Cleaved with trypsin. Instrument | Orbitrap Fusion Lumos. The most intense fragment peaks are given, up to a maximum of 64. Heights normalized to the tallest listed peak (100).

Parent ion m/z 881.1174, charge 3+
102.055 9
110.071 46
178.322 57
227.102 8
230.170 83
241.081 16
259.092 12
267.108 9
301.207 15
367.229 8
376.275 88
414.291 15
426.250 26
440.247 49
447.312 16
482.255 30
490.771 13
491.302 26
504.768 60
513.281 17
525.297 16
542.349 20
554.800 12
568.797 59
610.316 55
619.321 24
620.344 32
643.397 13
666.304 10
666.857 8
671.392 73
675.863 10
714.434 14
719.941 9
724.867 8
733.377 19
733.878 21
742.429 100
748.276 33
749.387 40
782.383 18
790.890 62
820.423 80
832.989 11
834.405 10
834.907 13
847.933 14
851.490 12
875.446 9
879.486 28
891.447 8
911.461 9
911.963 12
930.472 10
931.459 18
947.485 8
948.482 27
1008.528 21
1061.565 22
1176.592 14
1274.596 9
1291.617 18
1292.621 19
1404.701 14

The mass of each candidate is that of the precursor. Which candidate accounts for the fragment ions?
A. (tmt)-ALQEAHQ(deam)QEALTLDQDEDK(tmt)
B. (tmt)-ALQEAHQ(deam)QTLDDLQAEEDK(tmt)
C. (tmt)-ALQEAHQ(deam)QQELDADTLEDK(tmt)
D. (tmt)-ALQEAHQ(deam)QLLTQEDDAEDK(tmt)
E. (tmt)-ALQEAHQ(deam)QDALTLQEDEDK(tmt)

B, which is (tmt)-ALQEAHQ(deam)QTLDDLQAEEDK(tmt). b and y ion matches: 13 for A, 25 for B, 13 for C, 13 for D and 13 for E.

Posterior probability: 0.99
Annotation: 102.055 imm(E), 110.071 imm(H), 230.170 whole tag, 241.081 internal EE-H2O, 259.092 internal EE, 267.108 internal HQ(deam), 301.207 b1, 376.275 y1, 414.291 b2, 440.247 b6^2, 491.302 y2, 504.768 b7^2, 542.349 b3, 568.797 b8^2, 610.316 b9-H2O^2, 619.321 b9^2, 620.344 y3, 643.397 a4, 666.857 b10-H2O^2, 671.392 b4, 675.863 b10^2, 714.434 a5, 724.867 b11-NH3^2, 733.377 b11^2, 733.878 b11^2 isotope, 742.429 b5, 749.387 y4, 782.383 b12-NH3^2, 790.890 b12^2, 820.423 y5, 851.490 a6, 875.446 p-NH3^3, 879.486 b6, 911.461 b14^2, 911.963 b14^2 isotope, 930.472 y6-H2O, 931.459 y6-NH3, 948.482 y6, 1008.528 b7, 1061.565 y7, 1176.592 y8, 1274.596 y9-NH3, 1291.617 y9, 1292.621 y9 isotope, 1404.701 y10